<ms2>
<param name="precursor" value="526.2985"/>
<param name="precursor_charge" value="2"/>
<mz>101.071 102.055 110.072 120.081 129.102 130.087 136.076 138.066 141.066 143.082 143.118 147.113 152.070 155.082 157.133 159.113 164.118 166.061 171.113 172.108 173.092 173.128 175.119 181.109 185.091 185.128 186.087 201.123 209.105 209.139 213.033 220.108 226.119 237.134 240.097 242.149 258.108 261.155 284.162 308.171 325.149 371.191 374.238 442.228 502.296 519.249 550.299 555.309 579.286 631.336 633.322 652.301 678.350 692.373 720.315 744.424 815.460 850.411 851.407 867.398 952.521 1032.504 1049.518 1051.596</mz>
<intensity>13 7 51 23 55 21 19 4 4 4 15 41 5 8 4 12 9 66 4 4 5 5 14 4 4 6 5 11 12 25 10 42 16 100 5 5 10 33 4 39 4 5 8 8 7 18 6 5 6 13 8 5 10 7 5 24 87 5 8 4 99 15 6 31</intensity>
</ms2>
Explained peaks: b2 at 237.13, y8 at 952.52, y7 at 815.46, y1-H2O at 129.10, imm. H at 110.07, y1 at 147.11, b3 at 308.17, y2 at 261.16, a2 at 209.14, y6 at 744.42, y1-NH3 at 130.09, y5 at 631.34, imm. Q at 101.07, b6 at 678.35, internal EQ at 258.11, y3 at 374.24, internal ALEQ at 442.23, imm. E at 102.06, y4 at 502.30, internal AL at 185.13, b5 at 550.30, internal LEQ at 371.19, internal EQ-H2O at 240.10, internal QL at 242.15, internal AL-CO at 157.13
Ranked matches:
1. VHALEQLNK: 99%
Modifications: none
Elemental formula: C46H78N14O14
Calculated monoisotopic mass: 1050.5822 Da
Intensity explained: 61%
Bonds covered: 8 of 8
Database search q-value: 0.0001
Protein match: Beaded filament structural protein 2, phakinin (bfsp2, A0A286YA92)
Observed mass: 1050.582 Da
Order not fixed by the main ion series: none

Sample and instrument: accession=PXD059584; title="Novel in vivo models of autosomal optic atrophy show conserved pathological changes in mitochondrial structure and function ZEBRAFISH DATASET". Sample from Danio rerio. Sample details: material: larval heads. Digestion of the proteins employed trypsin. The spectra were recorded on Q Exactive. Processing: isotope clusters collapsed and converted to charge 1; other peaks left as measured.